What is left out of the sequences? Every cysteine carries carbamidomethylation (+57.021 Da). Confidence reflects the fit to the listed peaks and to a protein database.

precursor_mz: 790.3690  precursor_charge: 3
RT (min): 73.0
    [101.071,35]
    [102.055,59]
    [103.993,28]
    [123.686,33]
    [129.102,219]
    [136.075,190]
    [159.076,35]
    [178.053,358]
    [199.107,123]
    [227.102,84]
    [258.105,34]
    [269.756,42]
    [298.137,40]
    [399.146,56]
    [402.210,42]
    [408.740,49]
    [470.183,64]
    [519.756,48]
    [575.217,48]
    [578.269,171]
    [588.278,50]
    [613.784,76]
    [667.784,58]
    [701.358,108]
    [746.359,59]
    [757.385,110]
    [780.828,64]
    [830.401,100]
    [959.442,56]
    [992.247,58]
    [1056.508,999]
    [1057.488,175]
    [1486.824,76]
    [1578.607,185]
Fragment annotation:
| m/z | ion |
|---|---|
| 588.278 | y4 |
| 701.358 | y5 |
| 830.401 | y6 |
| 959.442 | y7 |
| 757.385 | b7 |
| 578.269 | b11^2 |
| 613.784 | b12^2 |
| 159.076 | internal-AS |
| 199.107 | internal-PE-CO |
| 227.102 | internal-PE |
| 298.137 | internal-PEA |
| 470.183 | internal-PGEDA |
| 102.055 | imm E |
| 136.075 | imm Y |
Best hit: YPAKPEAPGEDASPEELSRYY, 0.90
Modified residues: none
Calculated mass: 2368.0859 Da
Share of listed intensity explained: 32%
Bonds covered: 7 of 20
Protein match: Peptide YY (Pyy, Q9EPS2)
Position in protein: 29-49
Neutral mass: 2368.085 Da
Order not fixed by the main ion series: Y1-A7, P8-D11, S13-P14, S18-Y21

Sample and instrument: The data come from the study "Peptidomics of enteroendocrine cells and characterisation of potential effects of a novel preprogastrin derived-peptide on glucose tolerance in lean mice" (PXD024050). The sample analysed here came from Mus musculus. These are peptides measured without any protease digest. Source instrument: Q Exactive.